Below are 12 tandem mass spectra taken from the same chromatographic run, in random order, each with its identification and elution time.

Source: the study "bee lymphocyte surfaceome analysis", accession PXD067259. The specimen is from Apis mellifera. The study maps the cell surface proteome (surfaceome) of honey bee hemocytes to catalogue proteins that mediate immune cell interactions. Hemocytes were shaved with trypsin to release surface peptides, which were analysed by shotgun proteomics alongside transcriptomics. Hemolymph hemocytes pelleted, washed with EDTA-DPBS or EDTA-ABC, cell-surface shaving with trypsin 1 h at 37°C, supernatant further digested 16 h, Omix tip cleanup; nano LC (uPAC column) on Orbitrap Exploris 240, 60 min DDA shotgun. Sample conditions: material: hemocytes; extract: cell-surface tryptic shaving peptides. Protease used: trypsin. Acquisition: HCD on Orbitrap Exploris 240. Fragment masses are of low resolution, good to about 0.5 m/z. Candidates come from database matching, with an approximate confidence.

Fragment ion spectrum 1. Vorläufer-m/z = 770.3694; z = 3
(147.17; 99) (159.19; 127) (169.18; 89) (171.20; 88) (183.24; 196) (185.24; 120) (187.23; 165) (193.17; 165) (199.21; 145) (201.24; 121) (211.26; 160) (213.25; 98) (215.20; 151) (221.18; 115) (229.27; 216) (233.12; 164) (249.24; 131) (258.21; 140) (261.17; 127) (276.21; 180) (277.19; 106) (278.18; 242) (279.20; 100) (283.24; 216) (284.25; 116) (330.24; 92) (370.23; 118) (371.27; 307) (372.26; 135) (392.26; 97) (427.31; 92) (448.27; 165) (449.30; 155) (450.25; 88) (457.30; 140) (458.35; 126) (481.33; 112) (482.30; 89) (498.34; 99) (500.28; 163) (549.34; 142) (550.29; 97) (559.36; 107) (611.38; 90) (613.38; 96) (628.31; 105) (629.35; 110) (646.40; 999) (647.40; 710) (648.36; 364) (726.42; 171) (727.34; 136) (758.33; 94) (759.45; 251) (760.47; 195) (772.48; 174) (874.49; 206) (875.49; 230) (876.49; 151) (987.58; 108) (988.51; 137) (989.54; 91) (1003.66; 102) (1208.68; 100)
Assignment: YNPANSGAIDVGYIDIPTGDEK, confident, 99%
Fragment ions: 147.17 -> y1, 258.21 -> y2-H2O, 261.17 -> b2-NH3, 276.21 -> y2, 278.18 -> b2, 448.27 -> y4, 549.34 -> y5, 628.31 -> y6-H2O, 629.35 -> b6-H2O or y6-NH3, 646.40 -> y6, 758.33 -> b8-NH3, 759.45 -> y7, 874.49 -> y8, 875.49 -> y17^2+, 987.58 -> y9, 1003.66 -> b10
Eluted at 41.4 min

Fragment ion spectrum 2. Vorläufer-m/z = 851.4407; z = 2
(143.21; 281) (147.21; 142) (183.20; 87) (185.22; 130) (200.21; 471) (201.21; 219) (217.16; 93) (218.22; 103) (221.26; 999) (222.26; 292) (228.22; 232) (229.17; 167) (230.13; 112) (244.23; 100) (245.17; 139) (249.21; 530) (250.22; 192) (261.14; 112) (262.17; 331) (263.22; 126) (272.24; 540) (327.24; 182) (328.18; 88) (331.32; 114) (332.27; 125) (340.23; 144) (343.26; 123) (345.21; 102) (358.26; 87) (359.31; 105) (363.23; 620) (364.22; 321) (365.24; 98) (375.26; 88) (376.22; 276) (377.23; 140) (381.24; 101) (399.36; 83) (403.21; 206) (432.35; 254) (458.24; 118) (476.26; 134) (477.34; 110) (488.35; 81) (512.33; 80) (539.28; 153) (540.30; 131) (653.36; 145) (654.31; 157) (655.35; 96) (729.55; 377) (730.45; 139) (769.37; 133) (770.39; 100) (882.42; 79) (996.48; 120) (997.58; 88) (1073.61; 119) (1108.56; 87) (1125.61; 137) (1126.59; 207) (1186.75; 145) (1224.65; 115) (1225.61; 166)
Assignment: AAEMLLDNDPSITLAK, confident, 99%
Fragment ions: 143.21 -> b2, 147.21 -> y1, 200.21 -> y2-H2O, 218.22 -> y2, 244.23 -> a3, 272.24 -> b3, 331.32 -> y3, 375.26 -> a4, 403.21 -> b4, 432.35 -> y4, 488.35 -> a5, 729.55 -> y7, 730.45 -> y7 isotope, 1073.61 -> y10, 1186.75 -> y11
Eluted at 38.1 min

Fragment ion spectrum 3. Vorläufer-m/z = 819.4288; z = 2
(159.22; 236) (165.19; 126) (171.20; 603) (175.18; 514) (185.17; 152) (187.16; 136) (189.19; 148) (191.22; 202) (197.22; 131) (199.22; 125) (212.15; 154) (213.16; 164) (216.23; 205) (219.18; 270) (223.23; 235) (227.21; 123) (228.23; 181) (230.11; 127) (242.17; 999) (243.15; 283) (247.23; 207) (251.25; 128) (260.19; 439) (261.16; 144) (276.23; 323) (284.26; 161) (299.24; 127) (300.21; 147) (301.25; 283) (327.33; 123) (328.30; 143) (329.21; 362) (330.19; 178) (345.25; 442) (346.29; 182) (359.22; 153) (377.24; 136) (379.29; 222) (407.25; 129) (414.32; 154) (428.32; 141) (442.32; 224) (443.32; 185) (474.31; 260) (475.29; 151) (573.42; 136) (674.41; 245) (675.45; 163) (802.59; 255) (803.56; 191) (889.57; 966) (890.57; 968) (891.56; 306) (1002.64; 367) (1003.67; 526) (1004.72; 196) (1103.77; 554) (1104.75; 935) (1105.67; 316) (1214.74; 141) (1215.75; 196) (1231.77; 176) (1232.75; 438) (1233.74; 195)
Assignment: TSAFQTISQTVEAVR, confident, 99%
Fragment ions: 171.20 -> b2-H2O, 175.18 -> y1, 189.19 -> b2, 242.17 -> b3-H2O, 260.19 -> b3, 327.33 -> y3-H2O, 328.30 -> y3-NH3, 345.25 -> y3, 379.29 -> a4, 407.25 -> b4, 474.31 -> y4, 573.42 -> y5, 674.41 -> y6, 802.59 -> y7, 889.57 -> y8, 1002.64 -> y9, 1103.77 -> y10, 1214.74 -> y11-NH3, 1231.77 -> y11
Eluted at 43.3 min

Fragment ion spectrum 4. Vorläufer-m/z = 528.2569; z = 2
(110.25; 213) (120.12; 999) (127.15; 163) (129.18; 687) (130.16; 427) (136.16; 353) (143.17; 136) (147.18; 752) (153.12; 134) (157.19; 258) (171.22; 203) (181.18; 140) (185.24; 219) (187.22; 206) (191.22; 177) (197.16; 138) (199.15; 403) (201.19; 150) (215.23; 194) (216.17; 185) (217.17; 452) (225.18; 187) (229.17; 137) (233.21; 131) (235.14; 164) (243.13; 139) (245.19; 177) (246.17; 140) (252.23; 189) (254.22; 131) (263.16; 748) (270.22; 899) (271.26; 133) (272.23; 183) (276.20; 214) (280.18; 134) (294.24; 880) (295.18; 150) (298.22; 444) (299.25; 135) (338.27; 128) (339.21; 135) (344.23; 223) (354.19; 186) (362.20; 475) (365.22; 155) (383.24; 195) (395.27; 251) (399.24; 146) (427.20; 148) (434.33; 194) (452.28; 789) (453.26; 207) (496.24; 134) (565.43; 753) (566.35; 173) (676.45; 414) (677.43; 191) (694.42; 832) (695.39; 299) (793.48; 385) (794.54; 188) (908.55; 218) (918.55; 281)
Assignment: M(+15.99)DVELGTFK, confident, 99%
Fragment ions: 129.18 -> y1-H2O, 147.18 -> y1, 235.14 -> a2, 245.19 -> b2-H2O, 263.16 -> b2, 276.20 -> y2-H2O, 294.24 -> y2, 344.23 -> b3-H2O, 362.20 -> b3, 395.27 -> y3, 434.33 -> y4-H2O, 452.28 -> y4, 453.26 -> y4 isotope, 565.43 -> y5, 566.35 -> y5 isotope, 694.42 -> y6, 695.39 -> y6 isotope, 793.48 -> y7, 794.54 -> y7 isotope, 908.55 -> y8
Eluted at 21.2 min

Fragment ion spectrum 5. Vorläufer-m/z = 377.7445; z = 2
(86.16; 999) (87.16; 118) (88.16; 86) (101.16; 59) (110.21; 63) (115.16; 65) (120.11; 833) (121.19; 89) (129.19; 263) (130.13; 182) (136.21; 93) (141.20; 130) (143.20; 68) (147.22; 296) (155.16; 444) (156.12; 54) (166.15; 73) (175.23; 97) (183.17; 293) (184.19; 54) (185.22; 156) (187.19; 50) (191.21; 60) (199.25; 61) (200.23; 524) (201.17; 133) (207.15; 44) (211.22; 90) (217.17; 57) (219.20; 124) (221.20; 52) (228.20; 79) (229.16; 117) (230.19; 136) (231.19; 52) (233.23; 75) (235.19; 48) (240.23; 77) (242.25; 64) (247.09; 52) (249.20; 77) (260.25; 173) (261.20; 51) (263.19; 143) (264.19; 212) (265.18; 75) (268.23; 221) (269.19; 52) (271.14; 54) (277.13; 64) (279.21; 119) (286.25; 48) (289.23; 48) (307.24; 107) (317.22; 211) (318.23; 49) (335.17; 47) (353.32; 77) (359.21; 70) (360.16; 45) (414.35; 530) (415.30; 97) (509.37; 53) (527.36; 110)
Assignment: NILPGIK, confident, 99%
Fragment ions: 86.16 -> imm. L/I, 129.19 -> y1-H2O, 147.22 -> y1, 200.23 -> a2, 211.22 -> b2-NH3, 228.20 -> b2, 242.25 -> y2-H2O, 260.25 -> y2, 264.19 -> y5^2+, 317.22 -> y3, 414.35 -> y4, 415.30 -> y4 isotope, 527.36 -> y5
Eluted at 22.8 min

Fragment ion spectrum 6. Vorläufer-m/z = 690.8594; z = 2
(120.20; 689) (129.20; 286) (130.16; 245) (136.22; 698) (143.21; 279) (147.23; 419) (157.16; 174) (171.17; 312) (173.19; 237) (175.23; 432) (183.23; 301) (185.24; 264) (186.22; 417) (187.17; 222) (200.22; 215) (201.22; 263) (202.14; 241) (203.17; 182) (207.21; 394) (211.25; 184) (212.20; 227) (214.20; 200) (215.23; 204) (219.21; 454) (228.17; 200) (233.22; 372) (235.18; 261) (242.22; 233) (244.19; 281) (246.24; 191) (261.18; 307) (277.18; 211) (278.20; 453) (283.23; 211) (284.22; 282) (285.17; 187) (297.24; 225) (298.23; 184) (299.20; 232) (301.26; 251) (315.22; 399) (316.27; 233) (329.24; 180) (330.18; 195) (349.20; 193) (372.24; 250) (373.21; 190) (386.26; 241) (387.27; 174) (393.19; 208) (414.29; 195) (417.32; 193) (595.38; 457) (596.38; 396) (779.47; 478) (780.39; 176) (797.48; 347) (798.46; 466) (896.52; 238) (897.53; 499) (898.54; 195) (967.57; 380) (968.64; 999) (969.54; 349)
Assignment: LSNVAVSDSGLYR, confident, 99%
Fragment ions: 136.22 -> imm. Y, 157.16 -> y1-H2O, 173.19 -> a2, 175.23 -> y1, 183.23 -> b2-H2O, 201.22 -> b2, 297.24 -> b3-H2O, 315.22 -> b3, 386.26 -> a4, 414.29 -> b4, 595.38 -> y5, 797.48 -> y7, 896.52 -> y8, 967.57 -> y9
Eluted at 22.7 min

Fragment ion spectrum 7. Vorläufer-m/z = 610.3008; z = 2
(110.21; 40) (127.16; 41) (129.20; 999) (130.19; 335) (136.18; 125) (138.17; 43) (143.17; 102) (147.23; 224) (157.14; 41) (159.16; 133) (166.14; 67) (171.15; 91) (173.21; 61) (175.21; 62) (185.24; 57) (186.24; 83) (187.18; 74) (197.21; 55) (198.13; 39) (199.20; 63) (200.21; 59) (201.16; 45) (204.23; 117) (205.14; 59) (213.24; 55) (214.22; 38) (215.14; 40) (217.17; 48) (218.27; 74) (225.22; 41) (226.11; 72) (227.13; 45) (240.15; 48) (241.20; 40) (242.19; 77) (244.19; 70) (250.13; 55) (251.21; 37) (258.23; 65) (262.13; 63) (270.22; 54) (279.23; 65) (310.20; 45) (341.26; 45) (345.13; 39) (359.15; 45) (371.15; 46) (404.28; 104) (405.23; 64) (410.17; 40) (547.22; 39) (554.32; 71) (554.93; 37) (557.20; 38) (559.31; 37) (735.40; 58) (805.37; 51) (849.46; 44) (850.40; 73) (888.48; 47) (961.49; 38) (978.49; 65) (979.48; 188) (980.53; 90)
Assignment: LKEDNSEWAK, confident, 99%
Fragment ions: 129.20 -> y1-H2O, 147.23 -> y1, 159.16 -> imm. W, 218.27 -> y2, 225.22 -> b2-NH3, 242.19 -> b2, 371.15 -> b3, 404.28 -> y3, 849.46 -> y7, 961.49 -> y8-NH3, 978.49 -> y8
Eluted at 9.6 min

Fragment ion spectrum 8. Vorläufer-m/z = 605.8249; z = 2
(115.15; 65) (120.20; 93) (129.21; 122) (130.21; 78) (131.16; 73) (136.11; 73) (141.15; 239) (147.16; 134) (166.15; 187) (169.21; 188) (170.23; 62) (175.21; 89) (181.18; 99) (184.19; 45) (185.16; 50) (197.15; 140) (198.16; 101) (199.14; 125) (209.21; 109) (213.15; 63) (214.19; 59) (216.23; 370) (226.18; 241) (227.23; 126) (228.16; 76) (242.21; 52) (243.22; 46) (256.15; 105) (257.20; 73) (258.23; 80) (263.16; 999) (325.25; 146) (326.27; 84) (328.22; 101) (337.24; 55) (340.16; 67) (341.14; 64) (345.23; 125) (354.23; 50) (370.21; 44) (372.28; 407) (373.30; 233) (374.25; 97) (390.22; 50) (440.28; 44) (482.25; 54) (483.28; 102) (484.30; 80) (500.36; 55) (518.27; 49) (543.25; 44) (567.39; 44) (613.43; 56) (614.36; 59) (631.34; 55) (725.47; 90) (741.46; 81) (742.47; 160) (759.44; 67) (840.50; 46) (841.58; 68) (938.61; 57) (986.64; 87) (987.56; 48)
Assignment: GTDPVQIQPQK, confident, 99%
Fragment ions: 141.15 -> b2-H2O, 147.16 -> y1, 256.15 -> b3-H2O, 258.23 -> y2-NH3, 354.23 -> y3-H2O, 372.28 -> y3, 482.25 -> y4-H2O, 483.28 -> y4-NH3, 500.36 -> y4, 613.43 -> y5, 741.46 -> y6, 840.50 -> y7
Eluted at 12.6 min

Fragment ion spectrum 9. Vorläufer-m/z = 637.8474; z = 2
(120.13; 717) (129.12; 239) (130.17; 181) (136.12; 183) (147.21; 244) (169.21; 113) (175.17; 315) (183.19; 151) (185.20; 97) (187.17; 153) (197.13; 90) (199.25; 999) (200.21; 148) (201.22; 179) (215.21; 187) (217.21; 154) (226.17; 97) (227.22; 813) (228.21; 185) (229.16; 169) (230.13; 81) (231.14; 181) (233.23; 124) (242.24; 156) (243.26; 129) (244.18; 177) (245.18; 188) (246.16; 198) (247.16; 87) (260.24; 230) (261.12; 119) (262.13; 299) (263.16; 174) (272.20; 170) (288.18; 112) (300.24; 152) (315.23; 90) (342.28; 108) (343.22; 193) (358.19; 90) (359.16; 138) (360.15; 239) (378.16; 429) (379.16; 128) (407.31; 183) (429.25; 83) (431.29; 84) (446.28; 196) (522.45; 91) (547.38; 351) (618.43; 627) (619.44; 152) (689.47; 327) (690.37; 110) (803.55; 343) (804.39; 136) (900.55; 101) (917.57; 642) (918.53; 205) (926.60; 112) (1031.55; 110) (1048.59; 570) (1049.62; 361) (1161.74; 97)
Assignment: ILMNNAATSALR, confident, 99%
Fragment ions: 175.17 -> y1, 199.25 -> a2, 227.22 -> b2, 288.18 -> y2, 342.28 -> y3-NH3, 358.19 -> b3, 359.16 -> y3, 446.28 -> y4, 547.38 -> y5, 618.43 -> y6, 619.44 -> y6 isotope, 689.47 -> y7, 690.37 -> y7 isotope, 803.55 -> y8, 804.39 -> y8 isotope, 900.55 -> y9-NH3, 917.57 -> y9, 918.53 -> y9 isotope, 1031.55 -> y10-NH3, 1048.59 -> y10, 1049.62 -> y10 isotope, 1161.74 -> y11
Eluted at 23.9 min

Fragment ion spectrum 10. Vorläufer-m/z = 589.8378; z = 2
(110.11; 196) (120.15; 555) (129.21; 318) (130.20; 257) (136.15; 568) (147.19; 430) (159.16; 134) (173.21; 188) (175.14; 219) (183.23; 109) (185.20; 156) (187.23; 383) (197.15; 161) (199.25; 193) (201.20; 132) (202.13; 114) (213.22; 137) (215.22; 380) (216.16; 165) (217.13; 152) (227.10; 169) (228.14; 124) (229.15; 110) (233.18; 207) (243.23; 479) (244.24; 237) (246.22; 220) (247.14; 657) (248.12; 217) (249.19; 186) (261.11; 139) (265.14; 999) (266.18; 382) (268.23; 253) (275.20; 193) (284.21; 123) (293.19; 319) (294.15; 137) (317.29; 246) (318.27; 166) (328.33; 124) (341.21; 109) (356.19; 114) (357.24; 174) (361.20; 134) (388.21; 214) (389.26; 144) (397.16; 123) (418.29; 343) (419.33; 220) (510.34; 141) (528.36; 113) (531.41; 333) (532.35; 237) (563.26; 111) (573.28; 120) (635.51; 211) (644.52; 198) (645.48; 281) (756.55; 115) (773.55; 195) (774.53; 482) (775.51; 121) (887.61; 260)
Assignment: EYLEILTAVK, confident, 99%
Fragment ions: 129.21 -> y1-H2O, 136.15 -> imm. Y, 147.19 -> y1, 246.22 -> y2, 265.14 -> a2, 275.20 -> b2-H2O, 293.19 -> b2, 317.29 -> y3, 388.21 -> b3-H2O, 418.29 -> y4, 531.41 -> y5, 644.52 -> y6, 756.55 -> y7-NH3, 773.55 -> y7
Eluted at 41.0 min

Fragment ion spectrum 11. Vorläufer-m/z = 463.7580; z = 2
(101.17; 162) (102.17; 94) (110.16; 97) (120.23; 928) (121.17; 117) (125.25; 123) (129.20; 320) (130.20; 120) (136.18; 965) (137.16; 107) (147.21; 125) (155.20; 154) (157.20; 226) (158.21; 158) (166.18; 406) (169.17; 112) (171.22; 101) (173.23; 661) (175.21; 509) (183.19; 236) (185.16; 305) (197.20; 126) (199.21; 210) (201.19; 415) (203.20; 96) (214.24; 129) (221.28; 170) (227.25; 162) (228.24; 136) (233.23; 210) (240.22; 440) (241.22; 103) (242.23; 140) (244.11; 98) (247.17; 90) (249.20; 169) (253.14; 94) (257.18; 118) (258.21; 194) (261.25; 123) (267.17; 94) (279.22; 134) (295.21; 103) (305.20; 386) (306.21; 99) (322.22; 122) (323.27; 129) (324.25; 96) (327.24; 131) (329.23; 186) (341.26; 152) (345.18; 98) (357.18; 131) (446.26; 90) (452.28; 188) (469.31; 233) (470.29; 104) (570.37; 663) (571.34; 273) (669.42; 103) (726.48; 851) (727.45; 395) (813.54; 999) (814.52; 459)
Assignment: LSGVTFFR, confident, 99%
Fragment ions: 120.23 -> imm. F, 157.20 -> y1-H2O, 173.23 -> a2, 175.21 -> y1, 183.19 -> b2-H2O, 201.19 -> b2, 240.22 -> b3-H2O, 258.21 -> b3, 305.20 -> y2-NH3, 322.22 -> y2, 357.18 -> b4, 452.28 -> y3-NH3, 469.31 -> y3, 570.37 -> y4, 571.34 -> y4 isotope, 669.42 -> y5, 726.48 -> y6, 727.45 -> y6 isotope, 813.54 -> y7, 814.52 -> y7 isotope
Eluted at 30.5 min

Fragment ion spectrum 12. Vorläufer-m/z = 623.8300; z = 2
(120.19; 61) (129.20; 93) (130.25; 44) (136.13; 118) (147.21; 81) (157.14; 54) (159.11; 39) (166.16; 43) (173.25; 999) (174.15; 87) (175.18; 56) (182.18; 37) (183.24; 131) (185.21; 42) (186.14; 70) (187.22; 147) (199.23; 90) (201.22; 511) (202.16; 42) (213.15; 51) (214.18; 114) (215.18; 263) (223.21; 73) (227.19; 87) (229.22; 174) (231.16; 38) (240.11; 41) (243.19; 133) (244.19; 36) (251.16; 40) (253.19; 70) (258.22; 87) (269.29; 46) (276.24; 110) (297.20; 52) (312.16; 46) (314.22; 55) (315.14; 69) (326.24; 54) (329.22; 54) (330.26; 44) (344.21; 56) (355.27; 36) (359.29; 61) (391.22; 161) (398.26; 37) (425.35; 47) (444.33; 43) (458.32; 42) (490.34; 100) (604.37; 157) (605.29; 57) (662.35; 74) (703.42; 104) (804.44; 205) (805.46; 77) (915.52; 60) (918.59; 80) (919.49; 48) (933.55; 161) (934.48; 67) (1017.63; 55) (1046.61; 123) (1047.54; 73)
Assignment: SIIETVNVDEK, confident, 99%
Fragment ions: 129.20 -> y1-H2O, 147.21 -> y1, 173.25 -> a2, 183.24 -> b2-H2O, 201.22 -> b2, 258.22 -> y2-H2O, 276.24 -> y2, 314.22 -> b3, 391.22 -> y3, 425.35 -> b4-H2O, 490.34 -> y4, 604.37 -> y5, 605.29 -> y5 isotope, 703.42 -> y6, 804.44 -> y7, 805.46 -> y7 isotope, 915.52 -> y8-H2O, 933.55 -> y8, 934.48 -> y8 isotope, 1046.61 -> y9, 1047.54 -> y9 isotope
Eluted at 22.2 min